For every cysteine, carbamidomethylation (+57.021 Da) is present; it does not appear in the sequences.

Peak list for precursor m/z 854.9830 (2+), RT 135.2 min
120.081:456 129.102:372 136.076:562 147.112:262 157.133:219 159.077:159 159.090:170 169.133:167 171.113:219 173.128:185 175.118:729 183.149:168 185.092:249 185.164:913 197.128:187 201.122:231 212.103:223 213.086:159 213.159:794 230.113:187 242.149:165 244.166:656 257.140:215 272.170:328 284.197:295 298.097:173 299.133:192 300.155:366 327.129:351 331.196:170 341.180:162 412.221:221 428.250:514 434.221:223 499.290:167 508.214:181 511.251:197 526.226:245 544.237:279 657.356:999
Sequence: LVALDVEQAISAAPSPK (99%)
Mods: none; Chemical formula: C76H129N19O25; Precursor error: +6.3 ppm; Share of listed intensity explained: 47%; Cleavages seen: 8 of 16; Protein match: Uncharacterized protein (CHLRE_16g683147v5, A0A2K3CW18); Observed mass: 1707.951 Da
Fragment ions:
120.081 456 ?
129.102 372 y1-H2O
136.076 562 ?
147.112 262 y1
157.133 219 ?
159.077 159 ?
159.090 170 ?
169.133 167 ?
171.113 219 ?
173.128 185 ?
175.118 729 ?
183.149 168 ?
185.092 249 ?
185.164 913 a2
197.128 187 ?
201.122 231 ?
212.103 223 int SAA-H2O
213.086 159 ?
213.159 794 b2
230.113 187 int SAA
242.149 165 ?
244.166 656 y2
257.140 215 ?
272.170 328 ?
284.197 295 b3
298.097 173 ?
299.133 192 ?
300.155 366 int ALD
327.129 351 ?
331.196 170 y3
341.180 162 ?
412.221 221 ?
428.250 514 y4
434.221 223 ?
499.290 167 y5
508.214 181 ?
511.251 197 ?
526.226 245 ?
544.237 279 ?
657.356 999 y7

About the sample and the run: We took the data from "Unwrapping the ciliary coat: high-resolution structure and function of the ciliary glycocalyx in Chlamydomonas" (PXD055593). The sample derives from Chlamydomonas reinhardtii. Sample conditions: strain: M32; genotype: wild type; material: isolated cilia. The peptides come from proteins digested with trypsin. The mass spectrometer used was Q Exactive HF, with HCD as the fragmentation method.